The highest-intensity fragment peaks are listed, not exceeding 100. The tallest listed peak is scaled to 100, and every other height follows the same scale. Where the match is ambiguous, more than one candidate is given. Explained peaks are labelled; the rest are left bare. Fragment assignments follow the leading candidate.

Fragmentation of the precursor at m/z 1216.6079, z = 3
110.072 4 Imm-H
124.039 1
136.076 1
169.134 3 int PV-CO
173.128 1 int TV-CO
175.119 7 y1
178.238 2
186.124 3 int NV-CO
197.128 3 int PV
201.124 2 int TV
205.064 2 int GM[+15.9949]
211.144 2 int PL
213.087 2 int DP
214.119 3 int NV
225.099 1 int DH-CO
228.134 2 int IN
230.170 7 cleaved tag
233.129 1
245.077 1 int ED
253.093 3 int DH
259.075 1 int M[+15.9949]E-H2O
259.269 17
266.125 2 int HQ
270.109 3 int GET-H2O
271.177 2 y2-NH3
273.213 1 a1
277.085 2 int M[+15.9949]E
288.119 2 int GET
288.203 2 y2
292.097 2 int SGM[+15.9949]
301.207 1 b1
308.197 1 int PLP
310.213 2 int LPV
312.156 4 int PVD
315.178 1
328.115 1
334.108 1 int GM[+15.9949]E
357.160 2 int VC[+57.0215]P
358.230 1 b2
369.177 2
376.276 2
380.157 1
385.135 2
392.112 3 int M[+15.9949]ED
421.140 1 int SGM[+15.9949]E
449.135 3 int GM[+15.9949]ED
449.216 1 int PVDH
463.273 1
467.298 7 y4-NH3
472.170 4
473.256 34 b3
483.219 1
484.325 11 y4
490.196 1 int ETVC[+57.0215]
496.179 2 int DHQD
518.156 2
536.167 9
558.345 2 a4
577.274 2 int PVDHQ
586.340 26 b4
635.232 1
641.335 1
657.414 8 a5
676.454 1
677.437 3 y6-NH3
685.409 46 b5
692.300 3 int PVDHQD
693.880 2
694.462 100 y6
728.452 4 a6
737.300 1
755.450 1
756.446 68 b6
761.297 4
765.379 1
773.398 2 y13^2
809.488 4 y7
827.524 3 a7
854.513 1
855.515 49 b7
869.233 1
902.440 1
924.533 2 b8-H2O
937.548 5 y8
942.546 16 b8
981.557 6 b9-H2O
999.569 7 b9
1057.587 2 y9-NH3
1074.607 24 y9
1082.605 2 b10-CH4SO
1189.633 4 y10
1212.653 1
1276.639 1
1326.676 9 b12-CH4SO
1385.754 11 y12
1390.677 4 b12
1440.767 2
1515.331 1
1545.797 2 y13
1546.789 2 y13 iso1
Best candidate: [+229.1629]-AGDLVAVSGM[+15.9949]EDINVGETVC[+57.0215]PVDHQDPLPVLR
Match confidence: 99%
Close rivals: none
Modifications: a TMT 6/10/11-plex tag on the N-terminus, oxidation on M10 and carbamidomethylation on C20
Molecular formula: C153[13C]4H256N41[15N]O53S2
Calculated mass: 3646.8174 Da
Precursor error: -4.3 ppm
Bonds covered: 20 of 31
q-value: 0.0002
Protein match: Large ribosomal subunit assembly factor BipA (bipA, O07631)
Location: 272-303
Species: Bacillus subtilis
Precursor neutral mass: 3646.802 Da

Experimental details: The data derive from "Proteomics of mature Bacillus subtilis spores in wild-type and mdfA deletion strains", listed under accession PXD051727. Biological source: Bacillus subtilis PY79. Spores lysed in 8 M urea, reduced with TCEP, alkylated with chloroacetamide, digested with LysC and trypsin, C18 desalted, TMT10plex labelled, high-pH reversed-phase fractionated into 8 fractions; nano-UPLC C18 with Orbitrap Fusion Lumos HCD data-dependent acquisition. Conditions of this sample: strain: PY79; material: mature spores; extract: high pH reversed-phase peptide fraction; fraction: 2. Cleaved with trypsin.